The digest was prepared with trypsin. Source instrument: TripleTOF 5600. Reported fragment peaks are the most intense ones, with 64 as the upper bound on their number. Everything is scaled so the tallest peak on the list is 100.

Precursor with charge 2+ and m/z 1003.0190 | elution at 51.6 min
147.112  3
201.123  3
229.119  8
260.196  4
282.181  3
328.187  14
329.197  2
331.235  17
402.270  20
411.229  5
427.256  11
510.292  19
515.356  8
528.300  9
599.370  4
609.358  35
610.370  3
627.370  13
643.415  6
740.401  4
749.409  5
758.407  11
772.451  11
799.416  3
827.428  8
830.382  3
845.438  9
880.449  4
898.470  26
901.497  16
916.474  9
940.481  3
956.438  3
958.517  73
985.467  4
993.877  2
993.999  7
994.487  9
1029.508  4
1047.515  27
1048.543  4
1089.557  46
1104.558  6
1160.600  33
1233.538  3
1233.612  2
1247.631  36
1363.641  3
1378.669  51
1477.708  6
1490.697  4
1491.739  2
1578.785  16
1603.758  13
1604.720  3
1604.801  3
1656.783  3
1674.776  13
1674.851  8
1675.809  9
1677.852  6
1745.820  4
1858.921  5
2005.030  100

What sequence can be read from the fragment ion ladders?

For the precursor at m/z 1003.0190 in charge state 2+, the neutral mass is 2004.023 Da.

We read the y series from the C-terminus, starting from water plus a proton (19.018):
y1 147.112: +128.094 = K
y2 260.196: +113.084 = L/I
y3 331.235: +71.039 = A
y4 402.270: +71.035 = A
y5 515.356: +113.086 = L/I
y6 643.415: +128.059 = Q
y7 772.451: +129.036 = E
y8 901.497: +129.046 = E
y9 958.517: +57.020 = G
y10 1089.557: +131.040 = M
y11 1160.600: +71.043 = A
y12 1247.631: +87.031 = S
y13 1378.669: +131.038 = M
y15 1578.785: +200.116 = a gap that may be L/I + S, or T + V (this step gives no order)
y16 1677.852: +99.067 = V
The last y ion falls 327.18 short of MH+, which corresponds to a stretch of undetermined residues

Here is the b series, read from the N-terminus and starting from a proton (1.007):
b2 229.119: +228.112 = a gap that may be D + L/I, or E + V, or M + P (this step gives no order)
b3 328.187: +99.068 = V
b4 427.256: +99.069 = V
b5 528.300: +101.044 = T
b6 627.370: +99.070 = V
b7 758.407: +131.037 = M
b8 845.438: +87.031 = S
b9 916.474: +71.036 = A
b10 1047.515: +131.041 = M
b ion 1490.697: +443.182 = a stretch of undetermined residues
b ion 1858.921: +368.224 = a stretch of undetermined residues
From the final b ion to the full peptide (MH+, water subtracted): 128.10 = K

What the steps support is <228.112>VVTVMSAMGEEQLAALK; they leave the rest open. Each L may be isoleucine.

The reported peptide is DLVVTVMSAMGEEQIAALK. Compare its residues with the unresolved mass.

DL accounts for the 228.112 gap (calc. 228.111).
Calculated mass 2004.027 Da; observed 2004.023 Da.

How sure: 0.99
Peak assignments:
- y1, 147.112
- y2, 260.196
- y3, 331.235
- y4, 402.270
- y5, 515.356
- y6, 643.415
- y7, 772.451
- y8, 901.497
- y9, 958.517
- y10, 1089.557
- y11, 1160.600
- y12, 1247.631
- y13, 1378.669
- y15, 1578.785
- y16, 1677.852
- b2, 229.119
- b3, 328.187
- b4, 427.256
- b5, 528.300
- b6, 627.370
- b7, 758.407
- b8, 845.438
- b9, 916.474
- b10, 1047.515
- b11, 1104.558
- b14, 1490.697
- b15, 1603.758
- b16, 1674.776
- b17, 1745.820
- b18, 1858.921
- y17-NH3^2, 880.449
- b5-H2O, 510.292
- b6-H2O, 609.358
- b7-H2O, 740.401
- b8-H2O, 827.428
- b9-H2O, 898.470
- b10-H2O, 1029.508
- b16-H2O, 1656.783
- a2, 201.123
- a6, 599.370
- p-H2O^2, 993.999
- p, 2005.030